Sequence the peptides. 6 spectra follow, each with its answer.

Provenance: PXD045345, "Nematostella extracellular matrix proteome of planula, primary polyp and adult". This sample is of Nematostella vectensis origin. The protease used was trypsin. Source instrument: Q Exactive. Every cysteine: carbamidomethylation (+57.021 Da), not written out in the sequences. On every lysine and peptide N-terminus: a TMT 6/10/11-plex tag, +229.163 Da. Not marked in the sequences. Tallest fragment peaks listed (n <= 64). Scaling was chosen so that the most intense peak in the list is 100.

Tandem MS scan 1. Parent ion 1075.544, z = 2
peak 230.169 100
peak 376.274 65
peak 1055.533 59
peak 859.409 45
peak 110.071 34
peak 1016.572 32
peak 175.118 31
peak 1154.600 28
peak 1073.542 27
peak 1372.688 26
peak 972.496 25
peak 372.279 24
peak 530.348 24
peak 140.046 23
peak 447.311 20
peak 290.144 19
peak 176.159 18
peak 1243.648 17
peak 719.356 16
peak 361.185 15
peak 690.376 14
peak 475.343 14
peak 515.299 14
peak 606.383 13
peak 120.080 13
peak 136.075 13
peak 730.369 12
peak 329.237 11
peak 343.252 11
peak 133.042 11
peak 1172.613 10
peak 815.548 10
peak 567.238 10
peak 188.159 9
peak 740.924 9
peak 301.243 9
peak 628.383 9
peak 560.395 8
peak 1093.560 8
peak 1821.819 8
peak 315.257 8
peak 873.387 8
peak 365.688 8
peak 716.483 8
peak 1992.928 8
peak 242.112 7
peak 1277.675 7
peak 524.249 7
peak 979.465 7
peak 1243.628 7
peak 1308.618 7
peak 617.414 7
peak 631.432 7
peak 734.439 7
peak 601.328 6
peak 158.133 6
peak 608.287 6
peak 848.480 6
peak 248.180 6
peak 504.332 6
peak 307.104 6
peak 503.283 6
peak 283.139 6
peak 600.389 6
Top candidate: VGEIFSSGSLAPEELDDR
Conf.: high, 90%
Modifications: only the fixed ones
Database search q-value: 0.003
Interpreted peaks:
peak 230.169 100 (intact tag)
peak 376.274 65 (?)
peak 1055.533 59 (?)
peak 859.409 45 (?)
peak 110.071 34 (?)
peak 1016.572 32 (?)
peak 175.118 31 (y1)
peak 1154.600 28 (?)
peak 1073.542 27 (?)
peak 1372.688 26 (?)
peak 972.496 25 (?)
peak 372.279 24 (?)
peak 530.348 24 (?)
peak 140.046 23 (?)
peak 447.311 20 (?)
peak 290.144 19 (y2)
peak 176.159 18 (?)
peak 1243.648 17 (?)
peak 719.356 16 (?)
peak 361.185 15 (?)
peak 690.376 14 (?)
peak 475.343 14 (?)
peak 515.299 14 (b3)
peak 606.383 13 (?)
peak 120.080 13 (immonium F)
peak 136.075 13 (?)
peak 730.369 12 (?)
peak 329.237 11 (b1)
peak 343.252 11 (?)
peak 133.042 11 (?)
peak 1172.613 10 (?)
peak 815.548 10 (?)
peak 567.238 10 (?)
peak 188.159 9 (?)
peak 740.924 9 (?)
peak 301.243 9 (a1)
peak 628.383 9 (b4)
peak 560.395 8 (?)
peak 1093.560 8 (b9)
peak 1821.819 8 (y17)
peak 315.257 8 (?)
peak 873.387 8 (y7)
peak 365.688 8 (?)
peak 716.483 8 (?)
peak 1992.928 8 (?)
peak 242.112 7 (?)
peak 1277.675 7 (b11)
peak 524.249 7 (?)
peak 979.465 7 (?)
peak 1243.628 7 (?)
peak 1308.618 7 (?)
peak 617.414 7 (?)
peak 631.432 7 (?)
peak 734.439 7 (?)
peak 601.328 6 (?)
peak 158.133 6 (?)
peak 608.287 6 (?)
peak 848.480 6 (?)
peak 248.180 6 (?)
peak 504.332 6 (?)
peak 307.104 6 (?)
peak 503.283 6 (?)
peak 283.139 6 (?)
peak 600.389 6 (a4)

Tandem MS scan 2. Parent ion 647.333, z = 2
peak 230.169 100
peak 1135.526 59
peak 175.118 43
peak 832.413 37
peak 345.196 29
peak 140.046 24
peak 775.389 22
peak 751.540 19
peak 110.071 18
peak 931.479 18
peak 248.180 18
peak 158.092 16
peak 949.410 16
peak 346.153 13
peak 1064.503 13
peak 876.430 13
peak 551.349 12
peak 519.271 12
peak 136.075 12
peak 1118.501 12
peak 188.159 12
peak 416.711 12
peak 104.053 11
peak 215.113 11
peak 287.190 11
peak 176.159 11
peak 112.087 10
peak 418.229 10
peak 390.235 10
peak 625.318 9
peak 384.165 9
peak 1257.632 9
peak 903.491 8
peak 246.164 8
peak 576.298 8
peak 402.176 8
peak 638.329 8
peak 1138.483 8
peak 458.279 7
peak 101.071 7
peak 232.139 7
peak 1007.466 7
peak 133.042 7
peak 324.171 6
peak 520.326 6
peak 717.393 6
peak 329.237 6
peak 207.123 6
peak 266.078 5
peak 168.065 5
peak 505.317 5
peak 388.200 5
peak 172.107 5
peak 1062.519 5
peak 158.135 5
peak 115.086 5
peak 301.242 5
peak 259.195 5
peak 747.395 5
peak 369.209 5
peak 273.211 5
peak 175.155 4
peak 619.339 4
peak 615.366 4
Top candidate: GMTGAQGVMGR
Conf.: very high, 99%
Modifications: only the fixed ones
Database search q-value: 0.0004
Interpreted peaks:
peak 230.169 100 (intact tag)
peak 1135.526 59 (?)
peak 175.118 43 (y1)
peak 832.413 37 (b7)
peak 345.196 29 (?)
peak 140.046 24 (?)
peak 775.389 22 (b6)
peak 751.540 19 (?)
peak 110.071 18 (?)
peak 931.479 18 (b8)
peak 248.180 18 (?)
peak 158.092 16 (y1-NH3)
peak 949.410 16 (?)
peak 346.153 13 (y3-NH3)
peak 1064.503 13 (?)
peak 876.430 13 (y9)
peak 551.349 12 (?)
peak 519.271 12 (b3)
peak 136.075 12 (?)
peak 1118.501 12 (?)
peak 188.159 12 (?)
peak 416.711 12 (?)
peak 104.053 11 (immonium M)
peak 215.113 11 (y2-NH3)
peak 287.190 11 (b1)
peak 176.159 11 (?)
peak 112.087 10 (immonium R-NH3)
peak 418.229 10 (b2)
peak 390.235 10 (a2)
peak 625.318 9 (?)
peak 384.165 9 (?)
peak 1257.632 9 (?)
peak 903.491 8 (a8)
peak 246.164 8 (?)
peak 576.298 8 (b4)
peak 402.176 8 (?)
peak 638.329 8 (prec-H2O 2+)
peak 1138.483 8 (?)
peak 458.279 7 (?)
peak 101.071 7 (immonium Q)
peak 232.139 7 (y2)
peak 1007.466 7 (y10)
peak 133.042 7 (?)
peak 324.171 6 (?)
peak 520.326 6 (?)
peak 717.393 6 (?)
peak 329.237 6 (?)
peak 207.123 6 (?)
peak 266.078 5 (?)
peak 168.065 5 (?)
peak 505.317 5 (?)
peak 388.200 5 (y8 2+)
peak 172.107 5 (?)
peak 1062.519 5 (b9)
peak 158.135 5 (?)
peak 115.086 5 (?)
peak 301.242 5 (?)
peak 259.195 5 (a1)
peak 747.395 5 (a6)
peak 369.209 5 (?)
peak 273.211 5 (?)
peak 175.155 4 (?)
peak 619.339 4 (?)
peak 615.366 4 (?)

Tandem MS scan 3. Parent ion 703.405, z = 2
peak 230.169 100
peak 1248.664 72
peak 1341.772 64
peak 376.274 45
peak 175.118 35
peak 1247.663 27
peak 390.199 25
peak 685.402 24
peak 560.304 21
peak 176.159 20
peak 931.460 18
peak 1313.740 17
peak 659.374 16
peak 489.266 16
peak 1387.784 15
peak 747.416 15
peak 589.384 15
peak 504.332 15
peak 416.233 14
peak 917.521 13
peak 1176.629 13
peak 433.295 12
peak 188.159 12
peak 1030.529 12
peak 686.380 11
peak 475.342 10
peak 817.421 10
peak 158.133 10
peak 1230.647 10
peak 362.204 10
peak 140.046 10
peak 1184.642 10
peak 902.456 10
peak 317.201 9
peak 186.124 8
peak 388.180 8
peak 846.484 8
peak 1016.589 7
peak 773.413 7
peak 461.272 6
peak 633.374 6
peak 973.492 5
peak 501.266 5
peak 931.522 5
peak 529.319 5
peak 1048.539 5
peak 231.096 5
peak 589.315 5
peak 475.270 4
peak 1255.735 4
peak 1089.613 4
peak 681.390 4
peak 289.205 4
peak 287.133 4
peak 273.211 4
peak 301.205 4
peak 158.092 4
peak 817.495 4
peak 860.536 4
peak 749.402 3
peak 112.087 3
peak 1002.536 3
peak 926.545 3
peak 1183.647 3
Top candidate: SGTNDINVK
Conf.: very high, 99%
Modifications: only the fixed ones
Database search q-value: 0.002
Interpreted peaks:
peak 230.169 100 (intact tag)
peak 1248.664 72 (?)
peak 1341.772 64 (?)
peak 376.274 45 (y1)
peak 175.118 35 (?)
peak 1247.663 27 (?)
peak 390.199 25 (?)
peak 685.402 24 (?)
peak 560.304 21 (?)
peak 176.159 20 (?)
peak 931.460 18 (b7)
peak 1313.740 17 (?)
peak 659.374 16 (?)
peak 489.266 16 (?)
peak 1387.784 15 (?)
peak 747.416 15 (?)
peak 589.384 15 (y3)
peak 504.332 15 (?)
peak 416.233 14 (?)
peak 917.521 13 (?)
peak 1176.629 13 (?)
peak 433.295 12 (?)
peak 188.159 12 (?)
peak 1030.529 12 (b8)
peak 686.380 11 (?)
peak 475.342 10 (y2)
peak 817.421 10 (b6)
peak 158.133 10 (?)
peak 1230.647 10 (?)
peak 362.204 10 (?)
peak 140.046 10 (?)
peak 1184.642 10 (?)
peak 902.456 10 (?)
peak 317.201 9 (b1)
peak 186.124 8 (?)
peak 388.180 8 (?)
peak 846.484 8 (?)
peak 1016.589 7 (?)
peak 773.413 7 (?)
peak 461.272 6 (?)
peak 633.374 6 (?)
peak 973.492 5 (?)
peak 501.266 5 (?)
peak 931.522 5 (?)
peak 529.319 5 (?)
peak 1048.539 5 (?)
peak 231.096 5 (?)
peak 589.315 5 (b4)
peak 475.270 4 (b3)
peak 1255.735 4 (?)
peak 1089.613 4 (y8)
peak 681.390 4 (?)
peak 289.205 4 (a1)
peak 287.133 4 (?)
peak 273.211 4 (?)
peak 301.205 4 (?)
peak 158.092 4 (?)
peak 817.495 4 (y5)
peak 860.536 4 (?)
peak 749.402 3 (?)
peak 112.087 3 (?)
peak 1002.536 3 (a8)
peak 926.545 3 (?)
peak 1183.647 3 (?)

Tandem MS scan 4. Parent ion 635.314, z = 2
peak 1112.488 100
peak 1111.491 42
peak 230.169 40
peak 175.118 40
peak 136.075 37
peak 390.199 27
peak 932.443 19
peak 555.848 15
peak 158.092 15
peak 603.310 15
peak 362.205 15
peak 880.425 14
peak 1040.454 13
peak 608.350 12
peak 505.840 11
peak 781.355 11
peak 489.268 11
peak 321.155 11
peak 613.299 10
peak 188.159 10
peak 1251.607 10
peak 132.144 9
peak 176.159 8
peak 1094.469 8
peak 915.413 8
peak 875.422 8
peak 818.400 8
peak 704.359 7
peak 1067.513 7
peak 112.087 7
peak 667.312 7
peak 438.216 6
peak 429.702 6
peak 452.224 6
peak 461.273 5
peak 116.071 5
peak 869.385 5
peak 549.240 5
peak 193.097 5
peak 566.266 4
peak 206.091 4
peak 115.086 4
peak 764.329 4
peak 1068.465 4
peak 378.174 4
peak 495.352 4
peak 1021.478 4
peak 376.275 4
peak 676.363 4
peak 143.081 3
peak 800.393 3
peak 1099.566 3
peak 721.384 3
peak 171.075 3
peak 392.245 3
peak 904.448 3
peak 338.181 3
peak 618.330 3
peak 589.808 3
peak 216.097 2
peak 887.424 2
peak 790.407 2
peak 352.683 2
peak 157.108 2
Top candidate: CVNTNGGYR
Conf.: very high, 99%
Modifications: only the fixed ones
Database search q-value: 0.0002
Interpreted peaks:
peak 1112.488 100 (?)
peak 1111.491 42 (?)
peak 230.169 40 (intact tag)
peak 175.118 40 (y1)
peak 136.075 37 (immonium Y)
peak 390.199 27 (b1)
peak 932.443 19 (b7)
peak 555.848 15 (?)
peak 158.092 15 (y1-NH3)
peak 603.310 15 (b3)
peak 362.205 15 (a1)
peak 880.425 14 (y8)
peak 1040.454 13 (?)
peak 608.350 12 (?)
peak 505.840 11 (?)
peak 781.355 11 (y7)
peak 489.268 11 (b2)
peak 321.155 11 (y2-NH3)
peak 613.299 10 (?)
peak 188.159 10 (?)
peak 1251.607 10 (?)
peak 132.144 9 (?)
peak 176.159 8 (?)
peak 1094.469 8 (?)
peak 915.413 8 (b7-NH3)
peak 875.422 8 (b6)
peak 818.400 8 (b5)
peak 704.359 7 (b4)
peak 1067.513 7 (?)
peak 112.087 7 (immonium R-NH3)
peak 667.312 7 (y6)
peak 438.216 6 (?)
peak 429.702 6 (?)
peak 452.224 6 (y4)
peak 461.273 5 (a2)
peak 116.071 5 (?)
peak 869.385 5 (?)
peak 549.240 5 (y5-NH3)
peak 193.097 5 (?)
peak 566.266 4 (y5)
peak 206.091 4 (?)
peak 115.086 4 (?)
peak 764.329 4 (y7-NH3)
peak 1068.465 4 (?)
peak 378.174 4 (y3-NH3)
peak 495.352 4 (?)
peak 1021.478 4 (?)
peak 376.275 4 (?)
peak 676.363 4 (a4)
peak 143.081 3 (?)
peak 800.393 3 (b5-H2O)
peak 1099.566 3 (?)
peak 721.384 3 (?)
peak 171.075 3 (?)
peak 392.245 3 (?)
peak 904.448 3 (a7)
peak 338.181 3 (y2)
peak 618.330 3 (?)
peak 589.808 3 (?)
peak 216.097 2 (int. NT)
peak 887.424 2 (?)
peak 790.407 2 (a5)
peak 352.683 2 (?)
peak 157.108 2 (y1-H2O)

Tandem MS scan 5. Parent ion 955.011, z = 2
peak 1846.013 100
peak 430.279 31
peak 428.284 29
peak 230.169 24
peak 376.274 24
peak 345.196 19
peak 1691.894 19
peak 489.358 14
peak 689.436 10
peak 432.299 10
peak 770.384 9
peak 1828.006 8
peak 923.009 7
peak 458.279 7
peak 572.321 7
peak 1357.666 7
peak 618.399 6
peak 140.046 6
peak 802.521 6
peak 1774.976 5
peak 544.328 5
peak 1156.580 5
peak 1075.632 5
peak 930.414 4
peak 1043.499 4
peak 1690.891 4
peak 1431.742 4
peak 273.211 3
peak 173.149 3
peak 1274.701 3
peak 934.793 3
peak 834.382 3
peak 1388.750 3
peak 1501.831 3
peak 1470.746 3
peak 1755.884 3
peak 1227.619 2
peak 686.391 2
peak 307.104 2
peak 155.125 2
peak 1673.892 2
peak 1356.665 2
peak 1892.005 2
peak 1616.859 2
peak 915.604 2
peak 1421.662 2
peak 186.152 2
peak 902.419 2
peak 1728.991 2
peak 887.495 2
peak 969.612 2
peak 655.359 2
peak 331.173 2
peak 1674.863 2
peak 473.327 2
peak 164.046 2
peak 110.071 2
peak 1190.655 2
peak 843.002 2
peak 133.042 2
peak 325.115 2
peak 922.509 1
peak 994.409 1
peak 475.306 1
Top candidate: DLNM(ox)DCIIAEIK
Conf.: very high, 99%
Modifications: oxidation on M4
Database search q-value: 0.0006
Interpreted peaks:
peak 1846.013 100 (?)
peak 430.279 31 (?)
peak 428.284 29 (?)
peak 230.169 24 (intact tag)
peak 376.274 24 (y1)
peak 345.196 19 (b1)
peak 1691.894 19 (?)
peak 489.358 14 (y2)
peak 689.436 10 (y4)
peak 432.299 10 (?)
peak 770.384 9 (b5-CH4SO)
peak 1828.006 8 (?)
peak 923.009 7 (prec-CH4SO 2+)
peak 458.279 7 (b2)
peak 572.321 7 (b3)
peak 1357.666 7 (?)
peak 618.399 6 (y3)
peak 140.046 6 (?)
peak 802.521 6 (y5)
peak 1774.976 5 (?)
peak 544.328 5 (a3)
peak 1156.580 5 (b8-CH4SO)
peak 1075.632 5 (y7)
peak 930.414 4 (b6-CH4SO)
peak 1043.499 4 (b7-CH4SO)
peak 1690.891 4 (?)
peak 1431.742 4 (?)
peak 273.211 3 (?)
peak 173.149 3 (?)
peak 1274.701 3 (?)
peak 934.793 3 (?)
peak 834.382 3 (b5)
peak 1388.750 3 (?)
peak 1501.831 3 (?)
peak 1470.746 3 (?)
peak 1755.884 3 (?)
peak 1227.619 2 (b9-CH4SO)
peak 686.391 2 (?)
peak 307.104 2 (?)
peak 155.125 2 (?)
peak 1673.892 2 (?)
peak 1356.665 2 (b10-CH4SO)
peak 1892.005 2 (?)
peak 1616.859 2 (?)
peak 915.604 2 (y6)
peak 1421.662 2 (?)
peak 186.152 2 (?)
peak 902.419 2 (?)
peak 1728.991 2 (?)
peak 887.495 2 (?)
peak 969.612 2 (?)
peak 655.359 2 (b4-CH4SO)
peak 331.173 2 (?)
peak 1674.863 2 (?)
peak 473.327 2 (?)
peak 164.046 2 (?)
peak 110.071 2 (?)
peak 1190.655 2 (y8)
peak 843.002 2 (?)
peak 133.042 2 (immonium C(cam))
peak 325.115 2 (?)
peak 922.509 1 (?)
peak 994.409 1 (b6)
peak 475.306 1 (?)

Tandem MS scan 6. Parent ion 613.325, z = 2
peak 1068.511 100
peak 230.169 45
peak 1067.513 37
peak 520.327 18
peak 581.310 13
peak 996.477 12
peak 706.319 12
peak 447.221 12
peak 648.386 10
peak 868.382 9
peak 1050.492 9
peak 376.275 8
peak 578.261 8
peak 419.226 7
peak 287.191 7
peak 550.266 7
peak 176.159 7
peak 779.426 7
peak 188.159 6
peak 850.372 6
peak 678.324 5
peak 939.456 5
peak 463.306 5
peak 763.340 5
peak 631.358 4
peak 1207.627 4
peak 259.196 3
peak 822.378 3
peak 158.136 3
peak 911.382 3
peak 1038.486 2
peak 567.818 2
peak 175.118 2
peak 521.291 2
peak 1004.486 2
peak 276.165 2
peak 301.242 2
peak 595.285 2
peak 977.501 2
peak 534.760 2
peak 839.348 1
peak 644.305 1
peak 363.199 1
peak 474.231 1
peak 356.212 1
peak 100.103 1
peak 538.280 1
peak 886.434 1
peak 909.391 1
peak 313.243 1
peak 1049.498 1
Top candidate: GCMQGSK
Conf.: very high, 99%
Modifications: only the fixed ones
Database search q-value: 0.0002
Interpreted peaks:
peak 1068.511 100 (?)
peak 230.169 45 (intact tag)
peak 1067.513 37 (?)
peak 520.327 18 (y3)
peak 581.310 13 (?)
peak 996.477 12 (?)
peak 706.319 12 (b4)
peak 447.221 12 (b2)
peak 648.386 10 (y4)
peak 868.382 9 (?)
peak 1050.492 9 (?)
peak 376.275 8 (y1)
peak 578.261 8 (b3)
peak 419.226 7 (a2)
peak 287.191 7 (b1)
peak 550.266 7 (a3)
peak 176.159 7 (?)
peak 779.426 7 (y5)
peak 188.159 6 (?)
peak 850.372 6 (b6)
peak 678.324 5 (a4)
peak 939.456 5 (y6)
peak 463.306 5 (y2)
peak 763.340 5 (b5)
peak 631.358 4 (y4-NH3)
peak 1207.627 4 (?)
peak 259.196 3 (a1)
peak 822.378 3 (a6)
peak 158.136 3 (?)
peak 911.382 3 (?)
peak 1038.486 2 (?)
peak 567.818 2 (?)
peak 175.118 2 (?)
peak 521.291 2 (?)
peak 1004.486 2 (?)
peak 276.165 2 (?)
peak 301.242 2 (?)
peak 595.285 2 (?)
peak 977.501 2 (?)
peak 534.760 2 (?)
peak 839.348 1 (?)
peak 644.305 1 (?)
peak 363.199 1 (?)
peak 474.231 1 (?)
peak 356.212 1 (?)
peak 100.103 1 (?)
peak 538.280 1 (?)
peak 886.434 1 (?)
peak 909.391 1 (?)
peak 313.243 1 (?)
peak 1049.498 1 (?)